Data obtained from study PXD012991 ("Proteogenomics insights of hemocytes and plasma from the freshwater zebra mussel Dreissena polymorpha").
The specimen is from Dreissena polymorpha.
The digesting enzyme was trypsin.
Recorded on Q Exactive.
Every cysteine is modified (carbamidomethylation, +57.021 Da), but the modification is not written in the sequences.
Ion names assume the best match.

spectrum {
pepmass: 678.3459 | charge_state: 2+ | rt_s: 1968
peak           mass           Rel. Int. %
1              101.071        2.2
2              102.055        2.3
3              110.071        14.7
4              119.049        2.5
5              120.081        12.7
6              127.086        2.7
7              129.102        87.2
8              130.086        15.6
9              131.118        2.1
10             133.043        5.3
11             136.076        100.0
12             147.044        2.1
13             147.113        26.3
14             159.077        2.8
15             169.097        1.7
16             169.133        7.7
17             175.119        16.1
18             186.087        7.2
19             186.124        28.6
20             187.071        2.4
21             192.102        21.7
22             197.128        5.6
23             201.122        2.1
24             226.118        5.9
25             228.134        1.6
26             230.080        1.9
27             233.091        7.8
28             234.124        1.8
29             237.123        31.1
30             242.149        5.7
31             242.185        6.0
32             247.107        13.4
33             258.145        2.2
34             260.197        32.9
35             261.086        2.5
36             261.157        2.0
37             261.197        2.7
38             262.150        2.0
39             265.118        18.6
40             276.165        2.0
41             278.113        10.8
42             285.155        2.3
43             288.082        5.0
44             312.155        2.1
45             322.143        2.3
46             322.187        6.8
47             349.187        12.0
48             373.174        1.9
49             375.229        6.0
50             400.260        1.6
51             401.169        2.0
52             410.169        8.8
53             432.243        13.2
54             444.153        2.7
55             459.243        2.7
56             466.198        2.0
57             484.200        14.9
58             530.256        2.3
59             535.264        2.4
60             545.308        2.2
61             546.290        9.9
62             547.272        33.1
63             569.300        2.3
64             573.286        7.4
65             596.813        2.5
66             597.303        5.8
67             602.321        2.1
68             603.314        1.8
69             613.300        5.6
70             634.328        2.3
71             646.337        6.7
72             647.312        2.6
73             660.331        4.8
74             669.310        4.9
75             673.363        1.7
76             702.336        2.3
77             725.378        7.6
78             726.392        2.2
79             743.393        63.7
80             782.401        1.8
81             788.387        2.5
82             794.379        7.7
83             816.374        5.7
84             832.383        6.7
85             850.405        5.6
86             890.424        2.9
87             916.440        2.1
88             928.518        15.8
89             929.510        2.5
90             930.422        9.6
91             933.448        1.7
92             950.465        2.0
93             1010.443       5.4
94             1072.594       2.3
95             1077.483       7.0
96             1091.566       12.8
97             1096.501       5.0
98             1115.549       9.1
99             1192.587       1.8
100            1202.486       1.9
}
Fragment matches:
- y(1) +K, 147.113
- y(2) +L, 260.197
- y(3) +D, 375.229
- y(4) +G, 432.243
- y(5) +N(+0.98), 547.272
- y(6) +V, 646.337
- y(7) +P, 743.393
- y(9) +GK, 928.518
- y(10) +Y, 1091.566
- y(10)^2, 546.290
- y(11)^2 +T, 596.813
- b(2) +YT, 265.118
- b(5) +YGK, 613.300
- b(10), 1096.501
- y(1)-H2O, 129.102
- y(1)-NH3, 130.086
- y(2)-H2O, 242.185
- y(7)-H2O, 725.378
- b(2)-H2O, 247.107
- b(3)-H2O, 410.169
- a(2), 237.123
- PV-CO internal, 169.133
- GK internal, 186.124
- PV internal, 197.128
- N(+0.98)GD internal, 288.082
- PVN(+0.98) internal, 312.155
- YGK internal, 349.187
- N(+0.98)GDL internal, 401.169
- PVN(+0.98)GD internal, 484.200
- Y immonium, 136.076
Proposed peptide: YTYGKPVN(+0.98)GDLK, 0.99
PTMs: deamidation on N8
Formula: C62H94N14O20
Calculated mass: 1354.6769 Da
Precursor mass error: +0.3 ppm
Intensity explained: 67%
Bond coverage: 10 of 11
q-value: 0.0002
Observed mass: 1354.677 Da
Order taken from the database: G4-K5